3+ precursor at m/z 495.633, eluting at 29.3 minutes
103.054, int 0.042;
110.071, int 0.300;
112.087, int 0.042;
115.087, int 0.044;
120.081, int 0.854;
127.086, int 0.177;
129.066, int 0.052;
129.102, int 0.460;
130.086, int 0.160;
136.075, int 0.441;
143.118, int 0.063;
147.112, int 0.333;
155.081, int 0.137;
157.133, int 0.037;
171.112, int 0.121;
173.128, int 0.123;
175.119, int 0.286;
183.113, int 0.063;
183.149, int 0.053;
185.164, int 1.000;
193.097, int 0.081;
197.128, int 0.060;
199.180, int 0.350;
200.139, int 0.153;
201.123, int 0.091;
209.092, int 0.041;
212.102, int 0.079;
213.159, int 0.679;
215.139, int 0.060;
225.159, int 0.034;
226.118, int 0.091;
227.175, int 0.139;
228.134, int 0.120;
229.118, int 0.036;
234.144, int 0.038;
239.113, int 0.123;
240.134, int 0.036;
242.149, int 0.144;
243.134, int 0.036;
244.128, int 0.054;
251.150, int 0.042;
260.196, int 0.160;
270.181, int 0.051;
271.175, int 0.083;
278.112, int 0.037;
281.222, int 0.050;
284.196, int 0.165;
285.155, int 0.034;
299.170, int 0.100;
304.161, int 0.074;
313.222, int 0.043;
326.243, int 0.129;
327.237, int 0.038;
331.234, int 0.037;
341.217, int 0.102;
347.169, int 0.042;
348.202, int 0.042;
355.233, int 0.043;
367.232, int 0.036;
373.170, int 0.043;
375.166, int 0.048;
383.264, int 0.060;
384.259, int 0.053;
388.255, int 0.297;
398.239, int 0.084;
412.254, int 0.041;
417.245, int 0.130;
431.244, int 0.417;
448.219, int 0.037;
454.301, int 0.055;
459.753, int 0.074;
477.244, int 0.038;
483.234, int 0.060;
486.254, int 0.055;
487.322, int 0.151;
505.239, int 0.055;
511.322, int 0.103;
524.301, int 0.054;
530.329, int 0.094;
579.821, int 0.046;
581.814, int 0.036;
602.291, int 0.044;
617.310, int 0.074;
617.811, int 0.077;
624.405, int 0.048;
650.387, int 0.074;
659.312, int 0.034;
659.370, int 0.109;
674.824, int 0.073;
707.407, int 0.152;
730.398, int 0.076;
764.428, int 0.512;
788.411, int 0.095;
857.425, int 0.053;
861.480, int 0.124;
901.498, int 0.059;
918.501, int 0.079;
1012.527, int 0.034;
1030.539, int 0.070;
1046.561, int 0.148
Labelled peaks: y1 +K (147.11) | y2 +I (260.20) | y3 +A (331.23) | y4 +G (388.26) | y5 +V (487.32) | y6 +Y (650.39) | y7 +G (707.41) | y8 +G (764.43) | y9 +P (861.48) | y9++ (431.24) | y10 +G (918.50) | y10++ (459.75) | y12 +GA (1046.56) | b2 +IV (213.16) | b3 +I (326.24) | b7 (624.41) | y1-H2O (129.10) | y1-NH3 (130.09) | y3-H2O (313.22) | a2 (185.16) | GP-CO internal (127.09) | GA internal (129.07) | IG-CO internal (143.12) | GP internal (155.08) | IG internal (171.11) | II-CO internal (199.18) | GPG internal (212.10) | AGP internal (226.12) | II internal (227.18) | VGA internal (228.13) | IGA internal (242.15) | GGY internal (278.11) | IIG internal (284.20) | IGAG internal (299.17) | VGAI internal (341.22) | IIGA internal (355.23) | PGGY internal (375.17) | VIIG internal (383.26) | immonium Y (136.08)
Putative peptide: IVIIGAGPGGYVGAIK
How sure: confident
Other possibilities: nothing close
Molecular formula: C70H117N17O18; Calculated monoisotopic mass: 1483.8762 Da; From protein: Dihydrolipoyl dehydrogenase (LPD, F4LVP7); Location: 5-20; Neutral mass: 1483.877 Da
Likely also present: VLDKEIEELIER (3+), giving y1 (175.12) | y2 (304.16) | y3 (417.25) | y4 (530.33) | y5 (659.37) | y6 (788.41) | y7 (901.50) | y8 (1030.54)

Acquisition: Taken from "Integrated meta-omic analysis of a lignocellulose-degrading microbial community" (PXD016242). Experimental condition: organism: SEM1b microbial consortium (Ruminiclostridium thermocellum, Coprothermobacter proteolyticus, Methanothermobacter thermautotrophicus and others); material: cells from culture; medium: spruce cellulose medium; time: 18 h. Enzymatic digestion was performed using trypsin. MS instrument: Q Exactive | fragmentation: HCD.